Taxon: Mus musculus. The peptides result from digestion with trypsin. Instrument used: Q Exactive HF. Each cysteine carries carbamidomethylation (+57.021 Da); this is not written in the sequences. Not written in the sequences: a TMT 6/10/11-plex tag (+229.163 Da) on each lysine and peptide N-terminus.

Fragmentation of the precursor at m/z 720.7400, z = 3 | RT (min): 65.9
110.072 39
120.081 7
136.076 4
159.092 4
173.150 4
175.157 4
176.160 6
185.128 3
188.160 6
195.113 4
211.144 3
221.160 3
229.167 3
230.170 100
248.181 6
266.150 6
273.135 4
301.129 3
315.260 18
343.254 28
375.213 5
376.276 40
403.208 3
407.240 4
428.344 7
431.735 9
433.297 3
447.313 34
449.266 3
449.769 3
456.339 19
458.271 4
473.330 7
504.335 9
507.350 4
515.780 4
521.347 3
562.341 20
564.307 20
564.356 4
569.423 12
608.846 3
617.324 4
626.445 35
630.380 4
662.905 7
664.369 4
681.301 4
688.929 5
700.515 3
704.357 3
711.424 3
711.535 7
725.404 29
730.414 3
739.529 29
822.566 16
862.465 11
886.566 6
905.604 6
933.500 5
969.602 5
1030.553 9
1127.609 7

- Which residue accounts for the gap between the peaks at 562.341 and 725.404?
  The gap equals 163.063 and corresponds to tyrosine (Y), which has a residue mass of 163.063.

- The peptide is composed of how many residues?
  Peptide length = 15 residues.

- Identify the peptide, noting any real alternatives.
  LILGLM[Oxidation]M[Oxidation]PPAHYDAK
Confidence: very strong

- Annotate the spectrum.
  376.276: y(1) +K | 447.313: y(2) +A | 562.341: y(3) +D | 725.404: y(4) +Y | 862.465: y(5) +H | 431.735: y(5)++ | 933.500: y(6) +A | 1030.553: y(7) +P | 515.780: y(7)++ | 1127.609: y(8) +P | 564.307: y(8)++ | 343.254: b(1) +L | 456.339: b(2) +I | 569.423: b(3) +L | 626.445: b(4) +G | 739.529: b(5) +L | 886.566: b(6) +M[Oxidation] | 822.566: b(6)-CH4SO | 969.602: b(7)-CH4SO | 315.260: a(1) | 428.344: a(2) | 711.535: a(5) | 195.113: internal PP | 266.150: internal PPA | 273.135: internal HY-CO | 301.129: internal HY | 403.208: internal PPAH | 681.301: internal PPAHYD | 110.072: immonium H | 136.076: immonium Y | 230.170: cleaved tag

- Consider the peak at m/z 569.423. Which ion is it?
  m/z 569.423 corresponds to b(3), i.e. the first 3 residues (LIL), charge 1+.

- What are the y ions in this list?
  y1, y2, y3, y4, y5, y6, y7 and y8.